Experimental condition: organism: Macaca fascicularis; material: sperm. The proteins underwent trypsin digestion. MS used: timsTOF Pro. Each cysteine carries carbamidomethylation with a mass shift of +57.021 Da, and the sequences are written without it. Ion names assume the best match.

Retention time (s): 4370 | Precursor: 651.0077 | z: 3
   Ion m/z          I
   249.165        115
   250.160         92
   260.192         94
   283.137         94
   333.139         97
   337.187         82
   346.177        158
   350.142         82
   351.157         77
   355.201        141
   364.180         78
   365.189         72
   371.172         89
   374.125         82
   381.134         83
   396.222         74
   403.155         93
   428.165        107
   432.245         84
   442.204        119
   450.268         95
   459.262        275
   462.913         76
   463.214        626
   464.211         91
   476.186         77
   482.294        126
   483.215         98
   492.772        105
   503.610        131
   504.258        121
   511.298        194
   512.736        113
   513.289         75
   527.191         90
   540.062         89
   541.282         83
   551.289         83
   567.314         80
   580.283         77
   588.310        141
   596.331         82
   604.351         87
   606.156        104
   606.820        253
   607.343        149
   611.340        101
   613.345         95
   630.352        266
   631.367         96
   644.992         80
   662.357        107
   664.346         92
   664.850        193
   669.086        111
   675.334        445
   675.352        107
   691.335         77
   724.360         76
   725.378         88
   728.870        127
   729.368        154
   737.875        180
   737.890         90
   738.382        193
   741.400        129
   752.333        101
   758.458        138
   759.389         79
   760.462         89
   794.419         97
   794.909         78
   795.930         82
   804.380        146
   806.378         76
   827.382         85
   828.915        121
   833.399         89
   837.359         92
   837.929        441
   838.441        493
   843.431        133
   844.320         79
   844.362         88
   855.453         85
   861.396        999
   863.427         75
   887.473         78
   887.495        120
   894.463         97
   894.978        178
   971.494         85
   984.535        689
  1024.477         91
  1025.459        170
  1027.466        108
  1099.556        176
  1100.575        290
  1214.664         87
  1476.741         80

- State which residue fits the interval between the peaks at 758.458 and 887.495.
  The difference is 129.037, which corresponds to glutamate (E), residue mass 129.043.

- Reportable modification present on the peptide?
  None.

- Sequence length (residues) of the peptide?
  It has 16 residues.

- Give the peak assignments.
  260.192: y2 +LK | 630.352: y5 +PSW | 758.458: y6 +K | 887.495: y7 +E | 984.535: y8 +P | 492.772: y8 2+ | 1099.556: y9 +D | 606.820: y10 2+ +I | 664.346: y11 2+ +D | 737.890: y12 2+ +F | 794.419: y13 2+ +L | 837.929: y14 2+ +S | 364.180: b3 +YLS | 613.345: y5-NH3 | 541.282: y9-H2O 2+ | 728.870: y12-H2O 2+ | 729.368: y12-NH3 2+ | 828.915: y14-H2O 2+ | 346.177: b3-H2O | 459.262: b4-H2O | 894.463: b15-NH3 2+ | 249.165: a2 | 644.992: p-H2O 3+ | 463.214: internal SLFD

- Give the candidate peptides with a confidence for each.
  {"YLSLFDIDPEKPSWLK": "very high"}

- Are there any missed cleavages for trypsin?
  Zero.

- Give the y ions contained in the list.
  y2, y5, y6, y7, y8, y9, y10, y11, y12, y13 and y14.

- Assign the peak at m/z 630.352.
  m/z 630.352 is due to y5, that is, the last 5 residues (PSWLK), charge 1+.